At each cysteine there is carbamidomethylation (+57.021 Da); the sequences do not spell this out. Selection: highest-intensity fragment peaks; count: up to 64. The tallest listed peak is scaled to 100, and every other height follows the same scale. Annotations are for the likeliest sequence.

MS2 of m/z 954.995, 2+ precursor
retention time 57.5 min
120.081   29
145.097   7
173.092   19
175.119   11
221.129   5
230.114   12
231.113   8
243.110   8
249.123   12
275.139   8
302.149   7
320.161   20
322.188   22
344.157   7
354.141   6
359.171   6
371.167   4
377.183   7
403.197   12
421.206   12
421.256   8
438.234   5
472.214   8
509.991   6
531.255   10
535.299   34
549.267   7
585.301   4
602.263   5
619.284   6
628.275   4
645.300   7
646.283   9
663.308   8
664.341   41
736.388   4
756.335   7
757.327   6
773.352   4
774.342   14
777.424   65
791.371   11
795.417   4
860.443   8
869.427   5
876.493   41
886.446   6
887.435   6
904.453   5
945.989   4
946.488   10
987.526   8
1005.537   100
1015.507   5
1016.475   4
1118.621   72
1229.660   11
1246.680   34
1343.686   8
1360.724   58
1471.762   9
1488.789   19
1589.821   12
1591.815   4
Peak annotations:
175.119  y1
322.188  y2
421.256  y3
535.299  y4
664.341  y5
777.424  y6
876.493  y7
1005.537  y8
1118.621  y9
1246.680  y10
1360.724  y11
1488.789  y12
1589.821  y13
795.417  y13++
173.092  b2
320.161  b3
421.206  b4
549.267  b5
663.308  b6
791.371  b7
904.453  b8
987.526  y8-H2O
1229.660  y10-NH3
1343.686  y11-NH3
1471.762  y12-NH3
736.388  y12-NH3++
860.443  y14-NH3++
302.149  b3-H2O
403.197  b4-H2O
531.255  b5-H2O
645.300  b6-H2O
646.283  b6-NH3
773.352  b7-H2O
774.342  b7-NH3
886.446  b8-H2O
887.435  b8-NH3
1016.475  b9-NH3
145.097  a2
945.989  p-H2O++
946.488  p-NH3++
221.129  int(FT-CO)
230.114  int(TQ)
231.113  int(FT-H2O)
243.110  int(QN)
249.123  int(FT)
344.157  int(TQN)
359.171  int(FTQ-H2O)
371.167  int(QNQ)
377.183  int(FTQ)
472.214  int(TQNQ)
120.081  imm. F
Possible peptides:
1. TAFTQNQIEVLENVFR (confident)
PTMs: none | Chemical formula: C85H133N23O27 | Calculated mass: 1907.9741 Da | Species: Homo sapiens | Measured neutral mass: 1907.975 Da | Order not shown by the fragments: T1-A2

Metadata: This sample is of Homo sapiens origin. Proteins were cut into peptides with trypsin. Fragmentation | HCD.